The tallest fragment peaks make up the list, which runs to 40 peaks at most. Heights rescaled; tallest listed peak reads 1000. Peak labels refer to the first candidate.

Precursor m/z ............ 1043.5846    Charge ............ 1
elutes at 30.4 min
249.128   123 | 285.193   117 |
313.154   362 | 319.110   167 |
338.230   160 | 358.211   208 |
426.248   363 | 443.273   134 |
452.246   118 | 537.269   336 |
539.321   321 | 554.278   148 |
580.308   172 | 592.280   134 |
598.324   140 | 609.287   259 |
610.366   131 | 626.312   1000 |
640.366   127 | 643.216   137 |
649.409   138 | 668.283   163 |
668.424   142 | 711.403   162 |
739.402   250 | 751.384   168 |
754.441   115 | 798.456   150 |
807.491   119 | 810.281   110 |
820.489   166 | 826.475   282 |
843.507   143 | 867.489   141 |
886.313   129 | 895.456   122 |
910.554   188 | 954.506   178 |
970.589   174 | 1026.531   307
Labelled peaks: 626.312 = b6, 313.154 = internal-PSQ, 539.321 = internal-PSQLL, 1026.531 = parent-NH3, 826.475 = y8-NH3, 609.287 = b6-NH3, 739.402 = b7, 954.506 = b9, 711.403 = a7, 843.507 = y8, 867.489 = b8, 598.324 = a6
Call: AEPSQLLKSA
Confidence in the match: 0.98
Lower-ranked matches: nothing close
Mods: none
Monoisotopic mass: 1042.5659 Da
Mass error: +11.0 ppm
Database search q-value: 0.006
Protein: Junction plakoglobin (JUP, P14923)
Precursor neutral mass: 1042.577 Da

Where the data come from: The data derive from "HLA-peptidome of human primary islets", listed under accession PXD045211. The specimen is from Homo sapiens. The sample: material: pancreatic islets; clinical group: non-diabetic donor; treatment: none (untreated); extract: HLA class I-bound peptides (W6/32 immunoprecipitation). Peptides analyzed as is, no protease digest. Tandem mass spectra were obtained on timsTOF SCP.